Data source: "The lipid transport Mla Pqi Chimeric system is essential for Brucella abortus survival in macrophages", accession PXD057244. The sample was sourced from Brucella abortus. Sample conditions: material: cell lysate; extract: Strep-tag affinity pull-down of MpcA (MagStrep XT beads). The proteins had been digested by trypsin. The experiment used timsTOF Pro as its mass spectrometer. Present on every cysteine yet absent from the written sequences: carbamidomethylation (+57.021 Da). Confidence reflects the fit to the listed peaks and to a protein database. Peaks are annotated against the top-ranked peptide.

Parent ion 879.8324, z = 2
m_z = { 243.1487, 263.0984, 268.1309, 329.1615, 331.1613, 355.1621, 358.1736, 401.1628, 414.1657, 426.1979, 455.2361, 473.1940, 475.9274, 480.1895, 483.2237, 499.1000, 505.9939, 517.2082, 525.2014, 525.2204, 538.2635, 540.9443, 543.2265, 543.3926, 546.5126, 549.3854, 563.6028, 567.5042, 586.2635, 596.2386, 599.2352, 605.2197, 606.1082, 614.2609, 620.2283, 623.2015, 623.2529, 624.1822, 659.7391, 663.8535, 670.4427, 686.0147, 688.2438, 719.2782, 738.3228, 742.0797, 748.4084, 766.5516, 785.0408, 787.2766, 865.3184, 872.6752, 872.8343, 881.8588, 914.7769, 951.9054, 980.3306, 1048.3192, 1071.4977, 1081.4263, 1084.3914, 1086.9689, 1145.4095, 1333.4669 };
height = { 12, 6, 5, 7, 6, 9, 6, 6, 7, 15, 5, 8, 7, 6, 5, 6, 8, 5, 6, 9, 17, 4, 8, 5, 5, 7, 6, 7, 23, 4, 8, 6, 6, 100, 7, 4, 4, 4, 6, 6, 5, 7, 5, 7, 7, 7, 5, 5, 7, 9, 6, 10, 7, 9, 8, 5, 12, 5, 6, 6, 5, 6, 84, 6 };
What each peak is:
355.16  b_4
426.20  b_5
483.22  b_6
586.26  a_7
614.26  b_7
787.28  y_8
1145.41  y_12
1333.47  y_14
Top candidate: DAAPAGMPGGM(+15.99)GGM(+15.99)GGMDF, tentative, 45% / DAAPAGMPGGM(+15.99)GGMGGM(+15.99)DF, tentative, 40%
Same sequence; the site is what is uncertain.
Protein match: Chaperonin GroEL (groEL, P0CB35)
Protein positions: 528-546
Protein's organism: Brucella abortus